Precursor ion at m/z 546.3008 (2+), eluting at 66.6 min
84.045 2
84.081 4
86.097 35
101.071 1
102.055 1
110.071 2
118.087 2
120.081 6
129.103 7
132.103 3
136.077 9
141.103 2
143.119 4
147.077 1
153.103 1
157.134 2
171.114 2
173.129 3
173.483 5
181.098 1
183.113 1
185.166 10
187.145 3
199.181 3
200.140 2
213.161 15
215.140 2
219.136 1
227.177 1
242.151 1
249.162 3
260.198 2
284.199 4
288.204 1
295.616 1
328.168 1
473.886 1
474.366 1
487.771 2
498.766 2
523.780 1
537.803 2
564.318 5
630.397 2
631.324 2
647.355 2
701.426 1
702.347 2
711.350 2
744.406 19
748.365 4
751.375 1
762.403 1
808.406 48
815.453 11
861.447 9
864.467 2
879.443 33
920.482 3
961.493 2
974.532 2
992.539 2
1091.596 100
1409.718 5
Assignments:
132.103 y1+ +L
288.204 y2+ +R
564.318 y4+ +FE
711.350 y5+ +M[Oxidation]
808.406 y6+ +P
879.443 y7+ +A
992.539 y8+ +L
213.161 b2+ +VL
284.199 b3+ +A
647.355 y5-CH4SO+
744.406 y6-CH4SO+
185.166 a2+
1091.596 parent+
84.045 immonium E-H2O
86.097 immonium L/I
102.055 immonium E
120.081 immonium F
Best candidate: VLAPM[Oxidation]FERL
Reliability: 99%
Molecular formula: C50H82N12O13S
Error: +2.3 ppm
Intensity explained: 70%
Bond coverage: 7 of 8
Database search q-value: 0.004
Taxon: Homo sapiens

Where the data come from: Origin (species): Homo sapiens. The peptides were not produced by a protease digestion step. Recorded on Orbitrap Fusion.